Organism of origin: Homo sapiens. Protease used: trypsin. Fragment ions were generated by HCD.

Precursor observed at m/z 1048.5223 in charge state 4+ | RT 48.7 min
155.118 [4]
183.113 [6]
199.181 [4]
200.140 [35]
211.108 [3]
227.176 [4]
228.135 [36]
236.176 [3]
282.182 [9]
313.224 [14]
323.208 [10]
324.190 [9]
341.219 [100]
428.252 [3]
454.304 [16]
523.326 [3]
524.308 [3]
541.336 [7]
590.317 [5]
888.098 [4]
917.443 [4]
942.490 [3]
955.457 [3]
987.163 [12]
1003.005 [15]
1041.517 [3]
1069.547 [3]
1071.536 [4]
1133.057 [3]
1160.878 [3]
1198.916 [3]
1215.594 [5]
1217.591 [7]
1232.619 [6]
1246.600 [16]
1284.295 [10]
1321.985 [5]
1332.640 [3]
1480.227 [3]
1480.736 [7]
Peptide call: NLLLSGDNELYPLSPGKDMEPNGPSLPRDEGPPTPSSATK
Confidence in the match: good
Modifications: none | Elemental formula: C181H288N48O64S | Theoretical neutral mass: 4190.0478 Da | Precursor mass error: +2.9 ppm | Explained intensity: 90% | Source protein: Oxysterol-binding protein-related protein 5 (OSBPL5, Q9H0X9) | Protein positions: 31-70 | Order taken from the database: N1-L2, G6-L10, P12-S14, P15-D18, M19-E20, P21-D29, G31-T34, P35-K40
Peak labels:
199.181,int. LL-CO
200.140,a(2)
211.108,b(2)-NH3
227.176,int. LL
228.135,b(2)
313.224,a(3)
323.208,b(3)-H2O
324.190,b(3)-NH3
341.219,b(3)
454.304,b(4)
523.326,b(5)-H2O
524.308,b(5)-NH3
541.336,b(5)
590.317,y(6)
888.098,y(26)³⁺
942.490,y(10)
987.163,y(29)³⁺
1003.005,y(20)²⁺
1041.517,y(30)³⁺
1069.547,b(10)
1071.536,y(11)
1133.057,y(22)²⁺
1215.594,b(11)-NH3
1217.591,y(35)³⁺
1232.619,b(11)
1246.600,y(36)³⁺
1284.295,y(37)³⁺
1321.985,y(38)³⁺
1480.227,y(29)²⁺
1480.736,y(29)²⁺+i